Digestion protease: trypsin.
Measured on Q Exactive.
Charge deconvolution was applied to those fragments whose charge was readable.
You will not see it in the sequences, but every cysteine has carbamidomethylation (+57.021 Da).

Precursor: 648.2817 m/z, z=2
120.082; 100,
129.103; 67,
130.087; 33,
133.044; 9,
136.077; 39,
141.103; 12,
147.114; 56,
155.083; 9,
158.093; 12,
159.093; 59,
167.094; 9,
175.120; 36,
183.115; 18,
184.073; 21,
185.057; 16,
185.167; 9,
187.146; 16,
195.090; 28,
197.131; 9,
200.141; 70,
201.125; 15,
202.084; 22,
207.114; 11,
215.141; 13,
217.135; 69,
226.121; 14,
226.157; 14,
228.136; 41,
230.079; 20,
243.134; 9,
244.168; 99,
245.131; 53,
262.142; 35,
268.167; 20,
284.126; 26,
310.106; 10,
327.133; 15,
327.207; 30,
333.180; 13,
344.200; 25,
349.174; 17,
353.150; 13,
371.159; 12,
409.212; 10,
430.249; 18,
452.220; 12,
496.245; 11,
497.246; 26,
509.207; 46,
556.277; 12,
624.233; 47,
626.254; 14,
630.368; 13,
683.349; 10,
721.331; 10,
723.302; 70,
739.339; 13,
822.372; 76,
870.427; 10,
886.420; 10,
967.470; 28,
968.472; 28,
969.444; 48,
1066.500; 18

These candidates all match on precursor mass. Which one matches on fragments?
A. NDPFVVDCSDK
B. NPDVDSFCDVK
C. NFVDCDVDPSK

NDPFVVDCSDK, candidate A.

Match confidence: 0.99
Annotated peaks:
- immonium F, 120.08
- y1-H2O, 129.10
- y1-NH3, 130.09
- immonium C(cam), 133.04
- y1, 147.11
- a2, 202.08
- b2, 230.08
- y2, 262.14
- b3-NH3, 310.11
- b3, 327.13
- int PFV, 344.20
- y3, 349.17
- y6-H2O^2, 353.15
- y4, 509.21
- y5, 624.23
- y6, 723.30
- y7, 822.37
- y8, 969.44
- y9, 1066.50